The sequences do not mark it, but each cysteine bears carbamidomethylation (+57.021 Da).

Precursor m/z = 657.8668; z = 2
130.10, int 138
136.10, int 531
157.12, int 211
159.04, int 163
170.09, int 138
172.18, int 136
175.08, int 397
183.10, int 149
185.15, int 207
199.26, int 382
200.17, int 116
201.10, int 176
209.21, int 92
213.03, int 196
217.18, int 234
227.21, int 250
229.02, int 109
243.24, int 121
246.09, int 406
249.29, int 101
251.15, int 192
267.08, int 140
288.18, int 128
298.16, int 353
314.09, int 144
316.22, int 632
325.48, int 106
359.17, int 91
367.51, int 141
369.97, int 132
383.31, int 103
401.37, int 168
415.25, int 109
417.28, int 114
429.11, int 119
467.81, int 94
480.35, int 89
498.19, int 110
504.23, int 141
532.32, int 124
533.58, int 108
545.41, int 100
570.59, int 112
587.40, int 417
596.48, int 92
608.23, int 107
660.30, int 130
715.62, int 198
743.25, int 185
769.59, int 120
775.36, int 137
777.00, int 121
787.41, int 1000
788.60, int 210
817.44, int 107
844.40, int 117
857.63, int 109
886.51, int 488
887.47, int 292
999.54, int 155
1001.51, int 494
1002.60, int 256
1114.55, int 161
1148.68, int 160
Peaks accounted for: 175.08 y1 +R, 417.28 y3 +LE, 587.40 y5 +GL, 787.41 y7 +EA, 886.51 y8 +V, 999.54 y9 +L, 1114.55 y10 +D, 201.10 b2 +LS, 316.22 b3 +D, 429.11 b4 +L, 157.12 y1-H2O, 183.10 b2-H2O, 298.16 b3-H2O, 288.18 a3, 788.60 y7 M+1, 887.47 y8 M+1
ID: LSDLVEAGLLER
Estimated confidence: almost certain
Next best: none in contention
Modified residues: none
Molecular formula: C57H99N15O20
Mass error: -0.0 ppm
Share of listed intensity explained: 39%
Backbone bonds with an ion: 7 of 11
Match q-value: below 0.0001
Neutral mass: 1313.719 Da

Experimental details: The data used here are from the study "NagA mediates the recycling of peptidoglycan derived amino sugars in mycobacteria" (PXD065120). The sample analysed here came from Mycolicibacterium smegmatis. Conditions of this sample: material: whole cells; medium: Middlebrook 7H9; time: mid-exponential phase (OD600 0.8); genotype: wild type. The digestion used trypsin. The mass spectrometer used for acquisition was Orbitrap Fusion. Fragment m/z values are accurate only to about 0.5.